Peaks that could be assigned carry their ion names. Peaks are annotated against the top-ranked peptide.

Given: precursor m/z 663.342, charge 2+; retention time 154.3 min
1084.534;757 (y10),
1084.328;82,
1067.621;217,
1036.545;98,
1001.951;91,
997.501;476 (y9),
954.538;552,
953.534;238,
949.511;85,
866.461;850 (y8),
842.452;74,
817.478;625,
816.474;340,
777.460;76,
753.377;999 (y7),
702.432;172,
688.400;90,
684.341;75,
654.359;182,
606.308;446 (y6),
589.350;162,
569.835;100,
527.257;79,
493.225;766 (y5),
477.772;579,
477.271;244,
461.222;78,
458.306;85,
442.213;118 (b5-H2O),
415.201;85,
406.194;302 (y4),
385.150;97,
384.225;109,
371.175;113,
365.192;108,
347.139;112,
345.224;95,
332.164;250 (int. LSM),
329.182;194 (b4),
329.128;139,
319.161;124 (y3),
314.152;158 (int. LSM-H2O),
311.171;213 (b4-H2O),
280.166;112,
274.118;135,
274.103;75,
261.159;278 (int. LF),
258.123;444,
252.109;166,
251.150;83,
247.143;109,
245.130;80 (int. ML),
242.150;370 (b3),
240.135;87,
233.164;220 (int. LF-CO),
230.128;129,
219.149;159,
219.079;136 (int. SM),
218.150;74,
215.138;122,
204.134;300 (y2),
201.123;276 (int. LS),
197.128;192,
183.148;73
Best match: GALSMLFLSSDGK, probability 99%
Modifications: none
Matched intensity: 51%
Backbone bonds with an ion: 9 of 12
Protein match: Membrane protein insertase YidC (yidC, Q8KGG2)
Measured neutral mass: 1324.669 Da
Residues whose order the peaks leave open: G1-L3, G12-K13

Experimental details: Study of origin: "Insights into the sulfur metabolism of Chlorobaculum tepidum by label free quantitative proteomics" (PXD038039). The biological material was derived from Chlorobaculum tepidum TLS. Conditions of this sample: material: whole cell lysate; time: 20 hours post incubation. Digestion of the proteins employed trypsin. Ions fragmented via HCD.